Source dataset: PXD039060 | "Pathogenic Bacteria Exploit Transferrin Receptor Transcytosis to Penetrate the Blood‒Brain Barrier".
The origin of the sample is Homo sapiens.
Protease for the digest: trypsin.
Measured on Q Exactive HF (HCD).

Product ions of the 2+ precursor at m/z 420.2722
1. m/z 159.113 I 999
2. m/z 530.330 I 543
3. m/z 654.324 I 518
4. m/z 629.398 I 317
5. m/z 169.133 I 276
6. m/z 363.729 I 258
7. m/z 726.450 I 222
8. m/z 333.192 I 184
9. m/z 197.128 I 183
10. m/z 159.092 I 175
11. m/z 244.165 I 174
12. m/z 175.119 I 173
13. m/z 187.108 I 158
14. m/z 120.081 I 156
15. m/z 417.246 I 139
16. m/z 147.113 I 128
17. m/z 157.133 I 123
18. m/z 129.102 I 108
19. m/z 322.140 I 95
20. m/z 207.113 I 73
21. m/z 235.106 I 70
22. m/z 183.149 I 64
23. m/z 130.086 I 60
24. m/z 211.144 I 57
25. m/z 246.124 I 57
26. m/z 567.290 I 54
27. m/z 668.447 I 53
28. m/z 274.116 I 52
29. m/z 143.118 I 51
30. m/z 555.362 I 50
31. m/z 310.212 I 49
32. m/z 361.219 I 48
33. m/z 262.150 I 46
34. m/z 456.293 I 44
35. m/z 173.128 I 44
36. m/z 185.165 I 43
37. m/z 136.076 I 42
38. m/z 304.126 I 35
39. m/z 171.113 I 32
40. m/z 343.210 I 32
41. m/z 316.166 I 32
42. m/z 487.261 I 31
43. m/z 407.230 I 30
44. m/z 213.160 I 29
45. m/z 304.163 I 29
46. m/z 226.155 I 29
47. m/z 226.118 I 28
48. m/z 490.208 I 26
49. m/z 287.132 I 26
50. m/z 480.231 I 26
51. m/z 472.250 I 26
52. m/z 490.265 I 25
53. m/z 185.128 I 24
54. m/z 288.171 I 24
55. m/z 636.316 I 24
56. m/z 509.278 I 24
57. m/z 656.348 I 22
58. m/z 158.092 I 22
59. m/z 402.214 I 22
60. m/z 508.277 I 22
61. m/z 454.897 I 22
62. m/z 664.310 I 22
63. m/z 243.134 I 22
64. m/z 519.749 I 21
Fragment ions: y1-NH3 (158.092), y1 (175.119), a2 (183.149), b2 (211.144), y2-NH3 (287.132), y2 (304.163), b3 (310.212), y6^2+ (363.729), y3 (417.246), y4 (530.330), y5 (629.398), y6 (726.450)
Best hit: IPVIIER
Conf.: 99%
Next best: none found
Molecular formula: C39H70N10O10
Mass error: +2.6 ppm
Explained intensity: 29%